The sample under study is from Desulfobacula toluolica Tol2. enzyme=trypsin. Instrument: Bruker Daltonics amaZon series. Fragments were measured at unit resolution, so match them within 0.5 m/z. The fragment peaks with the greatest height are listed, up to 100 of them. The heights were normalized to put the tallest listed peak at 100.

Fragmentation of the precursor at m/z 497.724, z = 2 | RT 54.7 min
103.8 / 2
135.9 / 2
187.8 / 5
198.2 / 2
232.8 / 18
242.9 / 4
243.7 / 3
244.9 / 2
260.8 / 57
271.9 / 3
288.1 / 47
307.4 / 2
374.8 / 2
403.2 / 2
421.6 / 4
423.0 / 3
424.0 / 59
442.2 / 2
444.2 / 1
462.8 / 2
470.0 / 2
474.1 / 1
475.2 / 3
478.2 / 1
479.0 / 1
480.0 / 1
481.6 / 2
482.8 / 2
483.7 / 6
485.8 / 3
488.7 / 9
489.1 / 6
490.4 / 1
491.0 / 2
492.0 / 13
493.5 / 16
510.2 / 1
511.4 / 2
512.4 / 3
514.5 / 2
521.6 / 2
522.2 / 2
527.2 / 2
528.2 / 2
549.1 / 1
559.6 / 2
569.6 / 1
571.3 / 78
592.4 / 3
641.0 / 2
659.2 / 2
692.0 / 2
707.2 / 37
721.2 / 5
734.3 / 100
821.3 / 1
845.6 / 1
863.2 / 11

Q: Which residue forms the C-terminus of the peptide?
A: Arginine, symbol R.

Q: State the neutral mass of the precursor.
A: That works out to 993.433 Da: (m/z − 1.00728) × 2.

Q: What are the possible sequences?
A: MEYPADIR 0.99

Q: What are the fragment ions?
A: 734.3 = y_6 | 571.3 = y_5 | 424.0 = b_3 | 260.8 = b_2 | 288.1 = y_2 | 707.2 = b_6 | 232.8 = a_2 | 863.2 = y_7 | 488.7 = precursor-18(2+) | 242.9 = b_2-18 | 135.9 = imm Y

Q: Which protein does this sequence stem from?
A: MvhD5: methyl-viologen-reducing hydrogenase, delta subunit (mvhD5, K0NI30), residues 29 to 36.

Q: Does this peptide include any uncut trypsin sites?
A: Missed cleavages: none.